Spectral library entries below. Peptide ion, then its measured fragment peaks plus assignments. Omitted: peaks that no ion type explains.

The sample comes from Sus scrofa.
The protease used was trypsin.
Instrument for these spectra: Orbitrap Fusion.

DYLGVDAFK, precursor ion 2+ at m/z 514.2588
120.08[12] <imm(F)>
129.10[9] <y1-H2O>
130.09[5] <y1-NH3>
136.08[12] <imm(Y)>
147.11[9] <y1>
251.10[100] <a2>
279.10[28] <b2>
294.18[9] <y2>
343.16[4] <int. GVDA>
365.22[9] <y3>
462.23[6] <y4-H2O>
480.24[9] <y4>
579.31[9] <y5>
636.33[63] <y6>
749.42[54] <y7>
Confidence: confident, 99%

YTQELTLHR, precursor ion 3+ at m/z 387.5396
110.07[5] <imm(H)>
136.08[100] <imm(Y)>
175.12[28] <y1>
187.14[5] <int. LT-CO>
197.13[3] <int. LT-H2O>
212.10[7] <int. TQ-H2O>
213.13[2] <y3++>
215.14[5] <int. LT>
230.11[16] <int. TQ>
237.12[19] <a2>
240.10[8] <int. QE-H2O>
258.11[5] <int. QE>
263.66[4] <y4++>
265.12[4] <b2>
294.17[3] <y2-H2O>
295.15[3] <y2-NH3>
312.18[26] <y2>
320.20[4] <y5++>
359.16[6] <int. TQE>
375.17[2] <b3-H2O>
375.72[5] <y6-H2O++>
425.26[25] <y3>
439.75[18] <y7-H2O++>
440.24[22] <y7-NH3++>
499.27[3] <y8++>
522.22[3] <b4>
526.31[38] <y4>
639.39[28] <y5>
750.42[5] <y6-H2O>
768.43[31] <y6>
879.46[4] <y7-NH3>
Confidence: confident, 99%

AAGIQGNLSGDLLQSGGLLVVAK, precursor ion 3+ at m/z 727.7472
200.14[10] <y2-H2O>
218.15[17] <y2>
242.15[19] <int. AGI>
299.17[45] <int. GIQ>
317.22[31] <y3>
416.29[15] <y4>
441.24[17] <b5>
477.29[29] <y10-H2O++>
529.37[13] <y5>
699.48[13] <y7>
725.40[12] <b8>
756.50[40] <y8>
812.44[12] <b9>
843.53[100] <y9>
954.57[38] <y10-NH3>
967.44[15] <b11-NH3>
971.59[69] <y10>
984.47[82] <b11>
1079.53[11] <b12-H2O>
1080.53[24] <b12-NH3>
1084.67[19] <y11>
1097.56[50] <b12>
Confidence: confident, 99%